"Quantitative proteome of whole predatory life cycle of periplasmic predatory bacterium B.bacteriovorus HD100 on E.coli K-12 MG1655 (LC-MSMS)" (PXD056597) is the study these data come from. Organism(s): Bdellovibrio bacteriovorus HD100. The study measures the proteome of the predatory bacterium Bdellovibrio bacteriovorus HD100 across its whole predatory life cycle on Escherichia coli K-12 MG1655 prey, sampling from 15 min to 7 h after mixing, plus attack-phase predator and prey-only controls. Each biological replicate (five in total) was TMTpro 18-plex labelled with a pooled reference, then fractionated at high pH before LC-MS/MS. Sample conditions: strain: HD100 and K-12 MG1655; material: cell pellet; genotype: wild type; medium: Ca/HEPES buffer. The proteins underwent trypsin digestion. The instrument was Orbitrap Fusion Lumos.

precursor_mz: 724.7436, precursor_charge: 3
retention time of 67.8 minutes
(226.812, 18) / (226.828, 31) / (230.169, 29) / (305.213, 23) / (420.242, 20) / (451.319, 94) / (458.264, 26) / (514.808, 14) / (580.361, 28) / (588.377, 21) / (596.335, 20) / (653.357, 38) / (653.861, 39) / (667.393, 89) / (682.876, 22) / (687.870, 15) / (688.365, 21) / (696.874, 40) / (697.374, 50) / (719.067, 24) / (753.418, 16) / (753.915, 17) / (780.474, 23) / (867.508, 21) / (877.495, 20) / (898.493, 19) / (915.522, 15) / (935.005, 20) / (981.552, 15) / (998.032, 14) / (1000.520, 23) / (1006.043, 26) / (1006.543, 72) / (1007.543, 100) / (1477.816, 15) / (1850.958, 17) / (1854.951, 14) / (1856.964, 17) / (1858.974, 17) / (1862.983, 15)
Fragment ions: 451.319 is y1 +K[TMTpro], 580.361 is y2 +E, 667.393 is y3 +S, 780.474 is y4 +L, 867.508 is y5 +S, 981.552 is y6 +N, 420.242 is b1 +[TMTpro]-D, 915.522 is b5, 458.264 is b5(2+), 514.808 is b6(2+) +I, 596.335 is b7(2+) +Y, 653.357 is b8(2+) +N, 696.874 is b9(2+) +S, 753.418 is b10(2+) +L, 898.493 is b5-NH3, 687.870 is b9-H2O(2+), 688.365 is b9-NH3(2+), 719.067 is p-NH3(3+), 305.213 is whole tag, 653.861 is b8(2+) isotope, 697.374 is b9(2+) isotope, 753.915 is b10(2+) isotope
Ranking:
1. [TMTpro]-DRPLEIYNSLSEK[TMTpro]	almost certain
Modified residues: a TMTpro tag on the N-terminus and a TMTpro tag on K13 | Chemical formula: C84[13C]14H160N20[15N]4O30 | Monoisotopic mass: 2171.2083 Da | Explained intensity: 58% | Protein: Putative soluble lytic transglycosylase (mltE, Q6MNV6) | Organism: Bdellovibrio bacteriovorus | Neutral mass: 2171.209 Da | Order taken from the database: R2-E5